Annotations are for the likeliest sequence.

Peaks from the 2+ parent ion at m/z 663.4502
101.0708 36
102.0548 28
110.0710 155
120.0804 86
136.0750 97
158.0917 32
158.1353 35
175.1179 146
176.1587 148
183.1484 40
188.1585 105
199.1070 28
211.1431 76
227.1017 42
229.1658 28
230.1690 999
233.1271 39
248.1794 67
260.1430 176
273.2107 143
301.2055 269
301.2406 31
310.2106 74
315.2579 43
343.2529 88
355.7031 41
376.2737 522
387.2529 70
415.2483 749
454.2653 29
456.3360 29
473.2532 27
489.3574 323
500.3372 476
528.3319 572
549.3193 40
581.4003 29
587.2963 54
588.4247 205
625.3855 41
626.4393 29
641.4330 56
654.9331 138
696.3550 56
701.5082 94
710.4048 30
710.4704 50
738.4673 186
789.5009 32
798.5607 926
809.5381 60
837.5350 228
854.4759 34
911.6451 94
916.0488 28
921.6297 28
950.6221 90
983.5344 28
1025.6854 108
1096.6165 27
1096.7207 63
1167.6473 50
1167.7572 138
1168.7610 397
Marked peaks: 230.1690 (cleaved tag), 798.5607 (y5), 415.2483 (b2), 528.3319 (b3), 376.2737 (y1), 500.3372 (a3), 489.3574 (y2), 301.2055 (b1), 837.5350 (b6), 588.4247 (y3), 738.4673 (b5), 273.2107 (a1), 654.9331 (prec-NH3++), 1025.6854 (y7), 701.5082 (y4), 911.6451 (y6), 950.6221 (b7), 211.1431 (int(LP)), 310.2106 (int(PLV)), 387.2529 (a2), 809.5381 (a6), 710.4704 (a5), 625.3855 (b4), 183.1484 (int(LP-CO))
Top hit: [+229.1629]-ANLPLVLK[+229.1629] - 99%
Molecular formula: C57[13C]8H114N12[15N]2O14; Cleavages seen: 7 of 7; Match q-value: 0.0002; Observed mass: 1324.886 Da

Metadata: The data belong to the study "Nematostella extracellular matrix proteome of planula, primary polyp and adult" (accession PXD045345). The sample was sourced from Nematostella vectensis. The study defines the extracellular matrix proteome (matrisome) of the sea anemone Nematostella vectensis and how it changes across life stages. Decellularized mesoglea from planula larvae (3 dpf), primary polyps (10 dpf) and adults was analysed in biological triplicates by TMT9plex quantitative proteomics with high pH fractionation. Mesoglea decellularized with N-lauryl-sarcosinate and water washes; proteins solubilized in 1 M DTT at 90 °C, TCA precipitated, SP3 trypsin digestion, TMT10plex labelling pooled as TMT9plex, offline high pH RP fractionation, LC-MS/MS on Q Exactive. Sample conditions: material: decellularized mesoglea (extracellular matrix). The proteins had been digested by trypsin. Mass spectrometer used: Q Exactive.